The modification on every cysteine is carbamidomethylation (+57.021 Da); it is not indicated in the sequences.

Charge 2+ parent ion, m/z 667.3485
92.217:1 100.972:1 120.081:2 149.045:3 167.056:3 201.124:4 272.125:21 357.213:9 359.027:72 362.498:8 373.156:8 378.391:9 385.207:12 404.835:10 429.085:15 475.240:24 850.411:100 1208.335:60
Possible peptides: {"VGDIVIFDWNR": "strong, 90%"}
PTMs: none; Chemical formula: C62H92N16O17; Precursor error: -0.1 ppm; Matched intensity: 46%; From protein: Conserved secreted protein (CMN_00466, A0AAI8ZGD3); Residues: 233-243; Order taken from the database: V1-D3, I6-D8, W9-R11
Interpreted peaks: 850.411 [y(6)]; 475.240 [y(3)]; 272.125 [b(3)]; 385.207 [b(4)]; 357.213 [a(4)]; 120.081 [imm(F)]

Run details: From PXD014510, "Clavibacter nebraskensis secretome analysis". Sample species: Clavibacter nebraskensis NCPPB 2581. Secretomes of a highly aggressive and a weakly aggressive Clavibacter nebraskensis strain were compared after growth in host (corn) and non-host (tomato) xylem sap. The design crosses two strains with two xylem sap media, with biological replicates, analysed by bottom-up proteomics. The sample: material: bacterial secretome; strain: DOAB232 (weakly aggressive); medium: tomato xylem sap (non-host). Cleaved with trypsin. Instrument for these spectra: Q Exactive.